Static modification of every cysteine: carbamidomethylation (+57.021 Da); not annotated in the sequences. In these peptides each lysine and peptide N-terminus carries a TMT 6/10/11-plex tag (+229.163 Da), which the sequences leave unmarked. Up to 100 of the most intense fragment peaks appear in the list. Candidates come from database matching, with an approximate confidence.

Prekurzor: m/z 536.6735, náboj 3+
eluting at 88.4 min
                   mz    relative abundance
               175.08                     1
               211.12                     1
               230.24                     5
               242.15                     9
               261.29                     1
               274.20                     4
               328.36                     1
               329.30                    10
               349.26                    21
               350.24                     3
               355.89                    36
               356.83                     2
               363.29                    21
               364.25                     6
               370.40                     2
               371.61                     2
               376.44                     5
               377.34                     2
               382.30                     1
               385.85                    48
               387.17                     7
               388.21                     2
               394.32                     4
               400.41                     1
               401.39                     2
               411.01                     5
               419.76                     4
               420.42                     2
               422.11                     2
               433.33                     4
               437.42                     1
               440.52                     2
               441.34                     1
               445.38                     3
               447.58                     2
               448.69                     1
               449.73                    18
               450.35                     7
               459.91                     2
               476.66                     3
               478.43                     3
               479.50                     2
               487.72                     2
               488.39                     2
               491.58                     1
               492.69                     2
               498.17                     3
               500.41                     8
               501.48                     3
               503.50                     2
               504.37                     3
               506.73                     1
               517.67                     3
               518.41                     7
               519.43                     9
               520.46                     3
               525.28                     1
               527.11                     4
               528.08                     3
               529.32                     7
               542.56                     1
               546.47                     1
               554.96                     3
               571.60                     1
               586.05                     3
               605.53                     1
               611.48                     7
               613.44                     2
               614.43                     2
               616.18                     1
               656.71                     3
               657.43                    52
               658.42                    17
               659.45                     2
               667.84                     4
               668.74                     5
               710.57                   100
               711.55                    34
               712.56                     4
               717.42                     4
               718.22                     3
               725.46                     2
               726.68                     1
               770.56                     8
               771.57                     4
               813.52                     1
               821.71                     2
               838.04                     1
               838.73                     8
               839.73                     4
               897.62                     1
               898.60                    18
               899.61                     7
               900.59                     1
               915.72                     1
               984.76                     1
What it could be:
1) GLEQLQPLLLVR 99%
Mods: only the fixed ones
Monoisotopic mass: 1606.9973 Da
Matched intensity: 63%
Precursor neutral mass: 1606.999 Da
Stretches of unproven order: G1-E3, V11-R12
Explained peaks: 274.20 y2 | 329.30 b4^2 | 355.89 y6^2 | 385.85 b5^2 | 419.76 y7^2 | 449.73 b6^2 | 500.41 y4 | 529.32 b3 | 554.96 b8^2 | 611.48 b9^2 | 613.44 y5 | 657.43 b4 | 658.42 b4 isotope | 710.57 y6 | 711.55 y6 isotope | 770.56 b5 | 771.57 b5 isotope | 838.73 y7 | 839.73 y7 isotope | 898.60 b6 | 899.61 b6 isotope

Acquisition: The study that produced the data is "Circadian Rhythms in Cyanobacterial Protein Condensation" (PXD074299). The sample material stems from Synechococcus elongatus PCC 7942 = FACHB-805. Conditions of this sample: strain: PCC 7942; time: dusk; extract: insoluble pellet fraction. Peptides were generated by digestion with trypsin. Setup: Orbitrap Fusion Lumos, CID. Fragment masses are of low resolution, good to about 0.5 m/z.